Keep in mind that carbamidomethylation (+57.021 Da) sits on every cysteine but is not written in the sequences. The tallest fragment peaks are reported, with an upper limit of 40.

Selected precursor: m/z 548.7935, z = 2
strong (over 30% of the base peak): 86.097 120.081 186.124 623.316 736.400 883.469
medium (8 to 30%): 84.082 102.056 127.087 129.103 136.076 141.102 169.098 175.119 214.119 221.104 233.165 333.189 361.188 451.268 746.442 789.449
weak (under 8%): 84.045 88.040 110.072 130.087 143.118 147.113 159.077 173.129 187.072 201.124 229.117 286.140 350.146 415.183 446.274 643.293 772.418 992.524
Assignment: NVFIGDIYR
Est. probability: 99%
Other contenders: none in contention
Precursor mass error: +1.1 ppm
Explained intensity: 71%
Cleavages seen: 5 of 8
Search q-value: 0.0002
Observed mass: 1095.572 Da
Annotated peaks: 175.119 y1, 451.268 y3, 623.316 y5, 736.400 y6, 883.469 y7, 214.119 b2, 361.188 b3, 186.124 a2, 333.189 a3, 201.124 internal DI-CO, 229.117 internal DI, 286.140 internal IGD, 86.097 immonium L/I, 88.040 immonium D, 120.081 immonium F, 136.076 immonium Y

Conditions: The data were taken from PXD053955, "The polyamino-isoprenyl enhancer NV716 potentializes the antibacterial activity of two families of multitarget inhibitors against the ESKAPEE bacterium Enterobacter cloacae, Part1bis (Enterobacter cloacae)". Material from Enterobacter cloacae was analysed. Experimental condition: strain: ATCC 23355; material: cell lysate; extract: streptavidin enrichment of click-labelled proteins. Digestion: trypsin. Spectrometer: Q Exactive Plus. Fragment peaks have been charge-reduced to 1+ wherever their charge could be determined.